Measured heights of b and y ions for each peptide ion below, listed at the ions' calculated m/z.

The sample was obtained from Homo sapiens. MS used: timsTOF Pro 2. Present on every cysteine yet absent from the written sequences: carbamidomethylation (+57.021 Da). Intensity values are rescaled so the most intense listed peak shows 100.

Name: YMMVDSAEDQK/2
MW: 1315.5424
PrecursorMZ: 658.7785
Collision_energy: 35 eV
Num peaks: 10
295.111 76 b2+
426.152 57 b3+
519.241 81 y4+
525.220 52 b4+
590.278 36 y5+
677.310 83 y6+
792.337 78 y7+
891.405 100 y8+
1022.446 66 y9+
1153.486 47 y10+

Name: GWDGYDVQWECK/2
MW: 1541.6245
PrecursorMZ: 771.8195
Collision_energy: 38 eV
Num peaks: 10
307.143 49 y2+
359.135 72 b3+
579.220 39 b5+
622.265 14 y4+
694.247 38 b6+
750.324 67 y5+
921.374 19 b8+
964.419 100 y7+
1127.483 44 y8+
1184.504 46 y9+

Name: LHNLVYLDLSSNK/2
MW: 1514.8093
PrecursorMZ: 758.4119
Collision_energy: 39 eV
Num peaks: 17
251.150 96 b2+
348.188 68 y3+
365.193 100 b3+
435.220 57 y4+
478.277 74 b4+
548.304 84 y5+
577.346 99 b5+
663.331 44 y6+
740.409 42 b6+
776.415 42 y7+
853.493 62 b7+
939.478 59 y8+
968.520 84 b8+
1038.547 38 y9+
1081.604 60 b9+
1151.631 54 y10+
1265.674 54 y11+